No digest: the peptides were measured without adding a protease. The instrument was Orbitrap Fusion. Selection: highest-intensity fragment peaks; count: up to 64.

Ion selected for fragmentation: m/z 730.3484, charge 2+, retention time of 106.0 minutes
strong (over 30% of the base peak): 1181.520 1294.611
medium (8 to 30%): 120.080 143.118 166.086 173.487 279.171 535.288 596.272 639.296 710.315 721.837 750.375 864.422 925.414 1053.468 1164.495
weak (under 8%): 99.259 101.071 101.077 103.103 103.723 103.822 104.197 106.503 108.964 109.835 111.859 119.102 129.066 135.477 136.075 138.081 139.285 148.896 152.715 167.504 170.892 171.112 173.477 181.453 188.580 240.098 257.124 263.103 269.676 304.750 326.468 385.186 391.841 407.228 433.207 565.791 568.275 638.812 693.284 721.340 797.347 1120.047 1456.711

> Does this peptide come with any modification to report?
None.

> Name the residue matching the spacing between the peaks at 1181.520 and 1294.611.
The spacing of 113.091 matches leucine or isoleucine (L/I), whose residue mass is 113.084.

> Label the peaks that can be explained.
| m/z | ion |
|---|---|
| 166.086 | y1 +F |
| 279.171 | y2 +L |
| 407.228 | y3 +Q |
| 535.288 | y4 +Q |
| 750.375 | y6 +SQ |
| 864.422 | y7 +N |
| 171.112 | b2 +GL |
| 433.207 | b4 +FD |
| 596.272 | b5 +Y |
| 710.315 | b6 +N |
| 797.347 | b7 +S |
| 925.414 | b8 +Q |
| 1053.468 | b9 +Q |
| 1181.520 | b10 +Q |
| 1294.611 | b11 +L |
| 693.284 | b6-17 |
| 1164.495 | b10-17 |
| 143.118 | a2 |
| 568.275 | a5 |
| 721.340 | prec-18(2+) |
| 721.837 | prec-17(2+) |
| 257.124 | internal-QQ |
| 263.103 | internal-FD |
| 385.186 | internal-QQQ |
| 101.071 | Q immonium |
| 120.080 | F immonium |
| 136.075 | Y immonium |

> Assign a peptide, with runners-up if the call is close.
GLFDYNSQQQLF
Match probability: 0.99
Could also be: none

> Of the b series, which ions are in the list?
b2, b4, b5, b6, b7, b8, b9, b10 and b11.